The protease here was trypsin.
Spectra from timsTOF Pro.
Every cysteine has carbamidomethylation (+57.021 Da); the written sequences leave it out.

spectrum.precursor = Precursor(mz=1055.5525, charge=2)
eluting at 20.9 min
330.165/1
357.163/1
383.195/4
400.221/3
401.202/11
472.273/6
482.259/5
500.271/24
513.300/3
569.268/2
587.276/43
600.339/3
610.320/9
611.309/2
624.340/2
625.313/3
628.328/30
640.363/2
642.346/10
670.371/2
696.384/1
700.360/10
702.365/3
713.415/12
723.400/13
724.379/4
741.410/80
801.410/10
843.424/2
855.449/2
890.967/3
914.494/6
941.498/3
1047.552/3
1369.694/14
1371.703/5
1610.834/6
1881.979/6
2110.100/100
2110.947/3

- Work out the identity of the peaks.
  330.17 b(3), 383.20 b(4)-H2O, 400.22 int. TAVQ, 401.20 b(4), 472.27 a(5), 482.26 b(5)-H2O, 500.27 b(5), 569.27 y(5)-H2O, 587.28 y(5), 610.32 b(6)-H2O, 628.33 b(6), 700.36 y(6), 713.42 a(7), 723.40 b(7)-H2O, 724.38 b(7)-NH3, 741.41 b(7), 801.41 y(7), 855.45 y(16)++, 890.97 y(17)++, 914.49 y(8), 941.50 y(18)++, 1369.69 y(13), 1610.83 y(15), 1881.98 y(18), 2110.10 precursor

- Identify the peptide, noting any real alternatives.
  {"EVTAVQIPSGDVLTLPEGER": 0.99}

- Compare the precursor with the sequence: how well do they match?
  The m/z should be 1055.5550 in theory, so the error is -2.3 ppm.

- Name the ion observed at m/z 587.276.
  Ion: y(5). m/z: 587.276. Corresponds to the last 5 residues (PEGER), charge 1+.

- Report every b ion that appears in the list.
  b3, b4, b5, b6 and b7.

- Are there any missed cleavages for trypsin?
  The peptide contains none.